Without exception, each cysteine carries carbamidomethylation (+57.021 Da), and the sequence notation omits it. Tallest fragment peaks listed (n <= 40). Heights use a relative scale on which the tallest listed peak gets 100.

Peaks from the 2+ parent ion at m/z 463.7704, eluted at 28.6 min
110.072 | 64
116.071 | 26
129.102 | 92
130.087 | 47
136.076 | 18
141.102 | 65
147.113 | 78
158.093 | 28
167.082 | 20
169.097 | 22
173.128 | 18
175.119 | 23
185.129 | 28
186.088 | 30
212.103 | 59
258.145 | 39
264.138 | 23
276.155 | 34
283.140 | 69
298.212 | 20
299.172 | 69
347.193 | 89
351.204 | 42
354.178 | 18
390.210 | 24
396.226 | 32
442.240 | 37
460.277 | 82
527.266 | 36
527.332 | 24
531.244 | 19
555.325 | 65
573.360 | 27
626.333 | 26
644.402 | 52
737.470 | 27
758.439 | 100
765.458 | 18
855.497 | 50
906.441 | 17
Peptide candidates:
1. APNAIIAEK (near certain, 99%)
PTMs: none | Explained intensity: 68% | Backbone bonds with an ion: 8 of 8 | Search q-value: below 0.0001 | Protein: Aspartyl/glutamyl-tRNA(Asn/Gln) amidotransferase subunit B (gatB, A0A0B7GYJ2) | Residues whose order the peaks leave open: none
Peak identities: y7 758.439; y1-H2O 129.102; y3 347.193; y4 460.277; y1 147.113; b3 283.140; internal-NAI 299.172; a2 141.102; internal-PN 212.103; y6 644.402; y8 855.497; y1-NH3 130.087; y2-H2O 258.145; y2 276.155; internal-PNAI 396.226; internal-NA 186.088; internal-NA-CO 158.093; internal-AI 185.129; y5 573.360; b2 169.097; internal-AII 298.212; b4 354.178
Probable co-eluting peptide: RPSTIPLVHQSR (3+, m/z 464.27): y1 175.119; y3 390.210; b4 442.240; y4 527.266; b5 555.325; y5 626.333; b7 765.458

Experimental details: The protein sample was treated with trypsin for digestion. Acquisition instrument: Q Exactive.